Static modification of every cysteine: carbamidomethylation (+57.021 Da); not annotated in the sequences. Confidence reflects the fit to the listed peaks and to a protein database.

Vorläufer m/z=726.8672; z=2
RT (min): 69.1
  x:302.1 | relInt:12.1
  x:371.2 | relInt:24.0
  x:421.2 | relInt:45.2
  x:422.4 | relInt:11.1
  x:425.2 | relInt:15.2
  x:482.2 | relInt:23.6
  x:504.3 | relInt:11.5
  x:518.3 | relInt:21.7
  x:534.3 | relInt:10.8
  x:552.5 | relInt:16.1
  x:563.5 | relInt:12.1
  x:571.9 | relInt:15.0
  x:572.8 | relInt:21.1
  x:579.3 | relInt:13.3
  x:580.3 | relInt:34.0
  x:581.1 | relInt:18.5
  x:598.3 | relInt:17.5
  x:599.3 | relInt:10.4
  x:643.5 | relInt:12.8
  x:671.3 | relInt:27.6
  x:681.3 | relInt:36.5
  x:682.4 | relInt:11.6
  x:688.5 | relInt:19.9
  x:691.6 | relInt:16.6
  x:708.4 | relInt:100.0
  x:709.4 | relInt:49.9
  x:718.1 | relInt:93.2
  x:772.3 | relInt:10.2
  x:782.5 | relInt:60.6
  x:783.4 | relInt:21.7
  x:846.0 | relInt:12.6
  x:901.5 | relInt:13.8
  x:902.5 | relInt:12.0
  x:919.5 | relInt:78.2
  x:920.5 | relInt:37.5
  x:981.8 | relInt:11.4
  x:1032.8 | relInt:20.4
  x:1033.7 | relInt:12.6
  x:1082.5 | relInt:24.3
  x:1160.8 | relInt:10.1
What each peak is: 371.2 (y3) | 421.2 (b3) | 422.4 (b3 isotope) | 518.3 (y4) | 534.3 (b4) | 671.3 (b5) | 681.3 (y5) | 682.4 (y5 isotope) | 718.1 (precursor-H2O^2+) | 772.3 (b6) | 782.5 (y6) | 783.4 (y6 isotope) | 901.5 (y7-H2O) | 919.5 (y7) | 920.5 (y7 isotope) | 1082.5 (b8) | 1160.8 (y9)
Leading candidate: YEQLHTYFPVR
Match confidence: very high
Modified residues: none; Formula: C69H97N17O18; Theoretical neutral mass: 1451.7197 Da; Bond coverage: 7 of 10; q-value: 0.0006; Observed mass: 1451.720 Da

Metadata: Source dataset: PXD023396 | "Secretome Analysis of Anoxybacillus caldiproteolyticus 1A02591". The sample was sourced from Thermaerobacillus caldiproteolyticus. Sample details: strain: 1A02591; material: culture supernatant (secretome); medium: casein medium (0.3% casein, 0.2% yeast extract, artificial seawater, pH 7.5); time: 12 h growth at 55°C; extract: TCA/acetone precipitated proteins, trypsin digest; genome: JAEILW000000000. Digestion of the proteins employed trypsin. Precursors were fragmented using CID; instrument: LTQ Orbitrap Elite. Fragment m/z values are accurate only to about 0.5.